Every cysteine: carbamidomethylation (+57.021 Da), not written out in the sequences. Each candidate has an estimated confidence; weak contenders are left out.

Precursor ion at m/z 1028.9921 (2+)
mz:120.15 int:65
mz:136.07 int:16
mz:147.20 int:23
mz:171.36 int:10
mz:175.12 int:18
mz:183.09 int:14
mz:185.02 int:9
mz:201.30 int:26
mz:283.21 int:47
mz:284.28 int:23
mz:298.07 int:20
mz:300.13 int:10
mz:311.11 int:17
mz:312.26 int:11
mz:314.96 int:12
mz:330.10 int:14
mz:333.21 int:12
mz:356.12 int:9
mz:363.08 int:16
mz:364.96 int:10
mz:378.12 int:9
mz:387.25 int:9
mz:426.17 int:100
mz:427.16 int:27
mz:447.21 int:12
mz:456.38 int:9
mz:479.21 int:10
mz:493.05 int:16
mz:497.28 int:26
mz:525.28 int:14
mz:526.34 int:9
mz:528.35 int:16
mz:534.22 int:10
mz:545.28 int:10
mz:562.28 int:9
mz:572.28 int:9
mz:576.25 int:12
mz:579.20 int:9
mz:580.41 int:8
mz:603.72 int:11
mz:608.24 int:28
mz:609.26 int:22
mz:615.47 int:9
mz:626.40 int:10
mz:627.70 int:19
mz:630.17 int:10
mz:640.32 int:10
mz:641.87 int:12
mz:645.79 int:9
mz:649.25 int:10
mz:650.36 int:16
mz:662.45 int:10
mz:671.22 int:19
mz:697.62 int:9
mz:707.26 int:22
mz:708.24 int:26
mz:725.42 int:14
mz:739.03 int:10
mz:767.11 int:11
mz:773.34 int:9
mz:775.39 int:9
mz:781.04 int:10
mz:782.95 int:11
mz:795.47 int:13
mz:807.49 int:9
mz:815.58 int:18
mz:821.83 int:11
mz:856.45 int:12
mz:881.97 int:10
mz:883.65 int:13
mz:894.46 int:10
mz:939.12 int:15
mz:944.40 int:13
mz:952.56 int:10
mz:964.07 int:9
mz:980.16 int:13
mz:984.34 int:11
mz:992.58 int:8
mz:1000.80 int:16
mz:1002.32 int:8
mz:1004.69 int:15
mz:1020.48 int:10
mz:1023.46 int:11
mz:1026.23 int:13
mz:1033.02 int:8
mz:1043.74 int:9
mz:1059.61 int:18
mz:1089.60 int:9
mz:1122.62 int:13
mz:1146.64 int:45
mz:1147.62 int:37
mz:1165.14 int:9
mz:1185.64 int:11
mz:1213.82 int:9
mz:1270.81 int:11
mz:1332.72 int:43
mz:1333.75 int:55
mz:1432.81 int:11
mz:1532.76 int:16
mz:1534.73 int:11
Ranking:
#1 FYDVTVWSDEPEELTVK - 99%
Chemical formula: C95H137N19O32; Error: +0.9 ppm; Matched intensity: 30%; Cleavages seen: 9 of 16
Labelled peaks: 426.17 is b3+, 283.21 is a2+, 1146.64 is y10+, 1332.72 is y11+, 1147.62 is y10+ isotope, 427.16 is b3+ isotope, 497.28 is a4+, 147.20 is y1+, 1059.61 is y9+, 815.58 is y7+, 311.11 is b2+, 1532.76 is y13+, 136.07 is imm. Y, 725.42 is b6+, 525.28 is b4+, 767.11 is y13++, 626.40 is b5+

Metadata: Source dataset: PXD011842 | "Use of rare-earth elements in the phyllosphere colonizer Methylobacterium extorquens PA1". Taxon: Methylorubrum extorquens PA1. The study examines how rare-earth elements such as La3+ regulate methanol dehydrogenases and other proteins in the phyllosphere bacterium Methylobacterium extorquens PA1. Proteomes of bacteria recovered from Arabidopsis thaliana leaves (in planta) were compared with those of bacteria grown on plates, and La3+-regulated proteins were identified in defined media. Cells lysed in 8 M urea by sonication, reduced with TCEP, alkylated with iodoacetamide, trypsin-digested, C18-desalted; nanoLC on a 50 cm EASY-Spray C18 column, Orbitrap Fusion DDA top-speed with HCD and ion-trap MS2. Experimental condition: strain: PA1; material: bacterial cells. Protein digestion was performed with trypsin. Fragmentation: HCD; instrument: Orbitrap Fusion. The fragment scans are low resolution (about ±0.5 m/z).